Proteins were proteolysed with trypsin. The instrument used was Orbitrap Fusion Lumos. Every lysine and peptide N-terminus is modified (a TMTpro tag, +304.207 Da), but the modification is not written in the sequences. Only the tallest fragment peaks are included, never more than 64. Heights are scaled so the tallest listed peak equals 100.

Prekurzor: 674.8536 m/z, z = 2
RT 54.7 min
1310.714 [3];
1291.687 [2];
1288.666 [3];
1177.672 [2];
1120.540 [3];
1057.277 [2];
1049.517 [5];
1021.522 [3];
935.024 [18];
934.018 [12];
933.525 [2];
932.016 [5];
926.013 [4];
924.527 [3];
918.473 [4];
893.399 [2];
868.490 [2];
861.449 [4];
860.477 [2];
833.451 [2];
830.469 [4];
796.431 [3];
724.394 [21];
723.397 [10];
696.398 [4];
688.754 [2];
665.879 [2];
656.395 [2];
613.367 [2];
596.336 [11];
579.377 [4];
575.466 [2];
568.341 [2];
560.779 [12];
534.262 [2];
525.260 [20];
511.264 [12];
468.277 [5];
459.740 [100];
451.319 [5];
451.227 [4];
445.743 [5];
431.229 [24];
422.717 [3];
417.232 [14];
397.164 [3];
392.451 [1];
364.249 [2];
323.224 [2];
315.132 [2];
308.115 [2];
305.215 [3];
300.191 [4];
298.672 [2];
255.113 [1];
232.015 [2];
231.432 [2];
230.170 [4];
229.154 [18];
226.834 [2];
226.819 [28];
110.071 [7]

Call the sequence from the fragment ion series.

The precursor is at m/z 674.8536, its charge is 2+, and its neutral mass is 1347.693 Da.

y ions, from the C-terminus, starting at water plus a proton (19.018):
y2 229.154: +210.136 = a gap, perhaps L/I + P
y3 300.191: +71.037 = A
y4 431.229: +131.038 = M
MH+ minus the last y ion: 917.47 = a stretch of undetermined residues

b ladder, read from the N-terminal end, beginning with a proton (1.007):
b1 468.277: +467.270 = Y with the terminal +304.21
b2 596.336: +128.059 = Q
b3 724.394: +128.058 = Q
b4 861.449: +137.055 = H
b5 918.473: +57.024 = G
b6 1049.517: +131.044 = M
b7 1120.540: +71.023 = A
What remains between the final b ion and the whole peptide (MH+, less water)? 210.15 = a gap, perhaps L/I + P

Combined: YQQHGMA(210.136 Da). These steps give only the mass of each gap.

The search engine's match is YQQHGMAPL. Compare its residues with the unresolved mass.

The gap of 210.136 is PL, calculated 210.137.
Peptide mass: 1347.693 Da (calculated).

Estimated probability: 99%
Marked peaks:
mz,ion
110.071,imm H
229.154,y2
300.191,y3
305.215,whole tag
397.164,int HGMA
422.717,b4-NH3++
431.229,y4
451.227,b5-NH3++
459.740,b5++
468.277,b1
525.260,b6++
560.779,b7++
568.341,a2
596.336,b2
696.398,a3
724.394,b3
833.451,a4
861.449,b4
918.473,b5
1021.522,a6
1049.517,b6
1120.540,b7